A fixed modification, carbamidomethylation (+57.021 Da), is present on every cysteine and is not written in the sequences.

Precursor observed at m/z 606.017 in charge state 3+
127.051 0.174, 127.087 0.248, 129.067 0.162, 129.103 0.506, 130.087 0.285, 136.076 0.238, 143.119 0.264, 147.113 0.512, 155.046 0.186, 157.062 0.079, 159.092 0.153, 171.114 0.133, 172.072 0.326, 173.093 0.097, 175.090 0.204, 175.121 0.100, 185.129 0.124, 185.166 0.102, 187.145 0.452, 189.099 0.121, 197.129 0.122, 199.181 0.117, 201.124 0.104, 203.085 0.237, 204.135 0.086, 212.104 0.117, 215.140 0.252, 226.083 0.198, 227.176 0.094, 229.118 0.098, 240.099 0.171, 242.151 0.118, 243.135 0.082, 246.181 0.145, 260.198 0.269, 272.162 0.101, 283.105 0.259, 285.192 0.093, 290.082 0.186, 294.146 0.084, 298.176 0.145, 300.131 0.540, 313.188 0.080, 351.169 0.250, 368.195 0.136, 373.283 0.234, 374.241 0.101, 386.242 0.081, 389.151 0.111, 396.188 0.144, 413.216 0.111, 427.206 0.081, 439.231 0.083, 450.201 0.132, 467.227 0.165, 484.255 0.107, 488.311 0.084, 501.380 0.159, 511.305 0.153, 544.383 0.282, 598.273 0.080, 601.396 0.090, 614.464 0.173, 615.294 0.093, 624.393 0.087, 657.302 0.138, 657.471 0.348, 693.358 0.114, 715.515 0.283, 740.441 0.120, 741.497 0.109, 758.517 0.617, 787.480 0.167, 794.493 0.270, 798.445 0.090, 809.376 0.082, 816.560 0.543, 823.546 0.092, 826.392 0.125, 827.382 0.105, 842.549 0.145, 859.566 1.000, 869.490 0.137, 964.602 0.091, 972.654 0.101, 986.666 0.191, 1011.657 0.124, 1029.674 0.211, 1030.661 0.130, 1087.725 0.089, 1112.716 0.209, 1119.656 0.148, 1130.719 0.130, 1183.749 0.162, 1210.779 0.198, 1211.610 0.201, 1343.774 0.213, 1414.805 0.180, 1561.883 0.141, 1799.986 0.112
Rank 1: GNQLAMATGLTTLK(+43.01)ILK
ID confidence: very likely
PTMs: carbamylation on K14; Stretches of unproven order: G1-N2
Peak labels: 129.103: y1-H2O | 130.087: y1-NH3 | 143.119: GL-CO internal | 147.113: y1 | 155.046: b2-NH3 | 171.114: GL internal | 172.072: b2 | 173.093: AT internal | 175.090: AM-CO internal | 185.129: LA internal | 187.145: y3 2+ | 197.129: LT-H2O internal | 199.181: IL-CO internal | 203.085: AM internal | 215.140: LT internal | 227.176: IL internal | 242.151: QL internal | 260.198: y2 | 272.162: TGL internal | 283.105: b3-NH3 | 285.192: LK(+43.01) internal | 300.131: b3 | 313.188: QLA internal | 373.283: y3 | 386.242: TLK(+43.01) internal | 396.188: b4-NH3 | 413.216: b4 | 467.227: b5-NH3 | 484.255: b5 | 544.383: y4 | 598.273: b6-NH3 | 615.294: b6 | 657.471: y5 | 741.497: y6-NH3 | 758.517: y6 | 826.392: b9-H2O | 827.382: b9-NH3 | 859.566: y7 | 972.654: y8 | 1011.657: y9-H2O | 1029.674: y9 | 1030.661: y9 13C | 1112.716: y10-H2O | 1130.719: y10 | 1183.749: y11-H2O

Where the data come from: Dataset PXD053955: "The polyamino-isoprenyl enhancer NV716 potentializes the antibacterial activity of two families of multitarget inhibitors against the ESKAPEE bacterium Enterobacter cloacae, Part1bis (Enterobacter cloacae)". Sample from Enterobacter cloacae. Conditions of this sample: strain: ATCC 23355; material: cell lysate; extract: streptavidin enrichment of click-labelled proteins. The sample was digested using trypsin. The instrument used was Q Exactive Plus. Multiply charged fragments may be listed at their singly charged m/z, since the data were charge-deconvoluted.